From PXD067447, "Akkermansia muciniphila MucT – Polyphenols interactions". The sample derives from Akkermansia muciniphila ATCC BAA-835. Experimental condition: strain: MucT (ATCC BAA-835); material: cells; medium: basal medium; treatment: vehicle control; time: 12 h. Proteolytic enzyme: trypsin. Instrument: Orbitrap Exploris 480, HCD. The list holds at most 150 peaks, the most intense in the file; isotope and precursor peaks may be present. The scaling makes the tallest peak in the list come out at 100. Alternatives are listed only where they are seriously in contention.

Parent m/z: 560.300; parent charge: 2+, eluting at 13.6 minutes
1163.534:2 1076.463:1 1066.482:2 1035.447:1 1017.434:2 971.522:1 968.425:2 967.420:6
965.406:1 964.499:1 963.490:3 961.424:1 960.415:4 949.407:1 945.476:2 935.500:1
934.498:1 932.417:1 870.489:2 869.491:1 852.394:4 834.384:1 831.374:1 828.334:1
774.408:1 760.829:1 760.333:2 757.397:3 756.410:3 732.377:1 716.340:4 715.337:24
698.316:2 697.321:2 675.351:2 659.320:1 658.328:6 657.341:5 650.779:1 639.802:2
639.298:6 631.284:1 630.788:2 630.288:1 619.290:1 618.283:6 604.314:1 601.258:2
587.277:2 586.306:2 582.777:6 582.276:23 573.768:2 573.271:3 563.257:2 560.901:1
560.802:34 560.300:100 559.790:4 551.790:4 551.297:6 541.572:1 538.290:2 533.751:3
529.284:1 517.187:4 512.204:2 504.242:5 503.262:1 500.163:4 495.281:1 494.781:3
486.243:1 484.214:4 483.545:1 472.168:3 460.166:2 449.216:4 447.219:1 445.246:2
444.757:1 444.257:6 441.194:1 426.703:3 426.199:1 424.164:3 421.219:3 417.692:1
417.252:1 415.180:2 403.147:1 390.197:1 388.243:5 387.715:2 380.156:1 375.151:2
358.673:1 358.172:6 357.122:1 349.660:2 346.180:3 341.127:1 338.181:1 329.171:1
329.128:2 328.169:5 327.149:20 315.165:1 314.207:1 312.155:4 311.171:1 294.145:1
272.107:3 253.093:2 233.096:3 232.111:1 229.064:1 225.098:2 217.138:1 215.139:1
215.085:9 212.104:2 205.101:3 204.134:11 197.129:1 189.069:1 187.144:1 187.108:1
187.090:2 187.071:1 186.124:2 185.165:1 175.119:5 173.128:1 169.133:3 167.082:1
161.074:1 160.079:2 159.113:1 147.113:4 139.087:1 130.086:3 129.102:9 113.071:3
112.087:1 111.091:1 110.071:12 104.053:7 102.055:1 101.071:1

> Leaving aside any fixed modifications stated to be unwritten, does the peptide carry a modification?
No reportable modification.

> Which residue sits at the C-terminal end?
It is arginine (R).

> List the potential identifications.
MTLVATDGRR
P(correct): 99%

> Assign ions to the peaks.
y1 (175.119); y3 (388.243); y4 (503.262); y5 (604.314); y6 (675.351); y6++ (338.181); y7++ (387.715); y8++ (444.257); y9++ (494.781); b2 (233.096); b3 (346.180); b4 (445.246); b9 (945.476); y4-NH3 (486.243); y5-H2O (586.306); y5-NH3++ (294.145); y6-H2O (657.341); y6-NH3 (658.328); y7-H2O (756.410); y7-NH3 (757.397); y8-H2O (869.491); y8-NH3 (870.489); y9-NH3 (971.522); b2-H2O (215.085); b3-H2O (328.169); a2 (205.101); a4 (417.252); prec-H2O++ (551.297); prec-NH3++ (551.790); prec++ (560.300); internal TLV (314.207); M immonium (104.053); R-NH3 immonium (112.087); b3-H2O iso1 (329.171); y8++ iso1 (444.757); y9++ iso1 (495.281); prec++ iso1 (560.802)

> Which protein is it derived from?
Beta sliding clamp (Amuc_0816, B2UQB4), residues 166 to 175.

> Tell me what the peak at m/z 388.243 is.
What appears at m/z 388.243 is y3, namely the last 3 residues (GRR), charge 1+.

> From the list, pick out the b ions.
b2, b3, b4 and b9.